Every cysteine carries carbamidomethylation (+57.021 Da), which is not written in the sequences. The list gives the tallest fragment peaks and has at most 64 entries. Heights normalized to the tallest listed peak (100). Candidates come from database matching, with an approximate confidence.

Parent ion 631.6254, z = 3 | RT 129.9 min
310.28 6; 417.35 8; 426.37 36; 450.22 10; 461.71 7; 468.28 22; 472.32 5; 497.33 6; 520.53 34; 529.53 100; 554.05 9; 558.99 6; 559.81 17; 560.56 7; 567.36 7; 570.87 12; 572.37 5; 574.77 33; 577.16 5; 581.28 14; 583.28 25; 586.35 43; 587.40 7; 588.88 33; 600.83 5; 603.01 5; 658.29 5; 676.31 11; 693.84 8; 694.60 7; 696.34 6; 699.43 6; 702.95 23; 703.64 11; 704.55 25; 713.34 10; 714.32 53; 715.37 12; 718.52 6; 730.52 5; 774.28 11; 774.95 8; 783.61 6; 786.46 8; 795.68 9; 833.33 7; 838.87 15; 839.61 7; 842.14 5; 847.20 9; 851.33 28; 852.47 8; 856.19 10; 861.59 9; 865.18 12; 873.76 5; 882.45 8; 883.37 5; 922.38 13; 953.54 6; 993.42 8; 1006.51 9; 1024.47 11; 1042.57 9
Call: ESSGKYTFAAHMDGTYK
Estimated confidence: 99%
Could also be: none
Modified residues: none
Calculated monoisotopic mass: 1891.8411 Da
Precursor mass error: +7.0 ppm
Explained intensity: 52%
Source protein: Transmembrane emp24 domain-containing protein 2 (TMED2, Q15363)
Location: 75-91
Measured neutral mass: 1891.854 Da
Residues the ladder does not order: G4-K5, Y6-T7, G14-T15, Y16-K17
Peak identities:
310.28 → y2
426.37 → y7(2+)
450.22 → y4-H2O
461.71 → y8(2+)
468.28 → y4
497.33 → y9(2+)
559.81 → y15(3+)
570.87 → y10(2+)
581.28 → b11-H2O(2+)
583.28 → y5
588.88 → y16(3+)
693.84 → y12-H2O(2+)
696.34 → y6-H2O
702.95 → y12(2+)
704.55 → b13-H2O(2+)
713.34 → b13(2+)
714.32 → y6
715.37 → y6 iso1
786.46 → y14-H2O(2+)
795.68 → y14(2+)
833.33 → y7-H2O
838.87 → y15(2+)
851.33 → y7
852.47 → y7 iso1
882.45 → y16(2+) or b8-H2O
922.38 → y8
953.54 → b9-H2O
993.42 → y9
1024.47 → b10-H2O
1042.57 → b10

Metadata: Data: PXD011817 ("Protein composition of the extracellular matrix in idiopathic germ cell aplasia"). Biological source: Homo sapiens. Peptides were generated by digestion with trypsin. What were the spectra measured on? LTQ Orbitrap. Expect fragment mass errors of up to 0.5 m/z.